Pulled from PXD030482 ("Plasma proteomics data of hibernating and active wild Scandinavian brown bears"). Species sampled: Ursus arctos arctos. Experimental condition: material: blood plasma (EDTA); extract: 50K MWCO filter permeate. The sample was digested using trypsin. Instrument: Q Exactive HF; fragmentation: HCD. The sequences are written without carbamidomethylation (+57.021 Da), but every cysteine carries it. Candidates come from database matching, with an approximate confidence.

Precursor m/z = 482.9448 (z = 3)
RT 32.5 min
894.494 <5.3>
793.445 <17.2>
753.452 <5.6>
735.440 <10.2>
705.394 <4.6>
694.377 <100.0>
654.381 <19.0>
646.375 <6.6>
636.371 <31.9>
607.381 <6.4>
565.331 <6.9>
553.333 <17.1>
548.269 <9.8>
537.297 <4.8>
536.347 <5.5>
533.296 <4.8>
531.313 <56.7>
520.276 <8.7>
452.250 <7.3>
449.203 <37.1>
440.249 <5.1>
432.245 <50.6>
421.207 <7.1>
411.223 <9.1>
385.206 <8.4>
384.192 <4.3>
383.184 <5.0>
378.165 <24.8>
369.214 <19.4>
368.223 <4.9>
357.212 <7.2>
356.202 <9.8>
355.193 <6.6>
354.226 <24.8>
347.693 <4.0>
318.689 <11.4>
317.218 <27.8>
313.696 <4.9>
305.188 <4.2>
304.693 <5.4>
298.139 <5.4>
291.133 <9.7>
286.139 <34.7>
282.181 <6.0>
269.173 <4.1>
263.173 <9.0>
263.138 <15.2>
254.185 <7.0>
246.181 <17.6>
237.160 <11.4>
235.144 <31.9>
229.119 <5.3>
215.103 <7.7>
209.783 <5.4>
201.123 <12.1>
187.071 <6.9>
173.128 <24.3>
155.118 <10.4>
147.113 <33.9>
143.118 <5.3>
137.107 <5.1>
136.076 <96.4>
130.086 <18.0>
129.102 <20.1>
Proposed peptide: [Delta:H(2)C(2)]-VKDLATVYVDAVK
Posterior probability: 80%
Peak labels: y1+ (147.11), y2+ (246.18), y3+ (317.22), y4+ (432.25), y5+ (531.31), y6+ (694.38), y6++ (347.69), y7+ (793.45), y8+ (894.49), b2+ (254.19), b3+ (369.21), b5+ (553.33), b6+ (654.38), b7+ (753.45), y1-H2O+ (129.10), y1-NH3+ (130.09), b2-NH3+ (237.16), b6-H2O+ (636.37), b6-H2O++ (318.69), b7-H2O+ (735.44), b7-H2O++ (368.22), TV-CO internal (173.13), DA internal (187.07), TV internal (201.12), VD internal (215.10), DL internal (229.12), VY-CO internal (235.14), VY internal (263.14), VDA internal (286.14), KDL internal (357.21), YVD internal (378.17), VDAV internal (385.21), YVDA internal (449.20), imm. Y (136.08)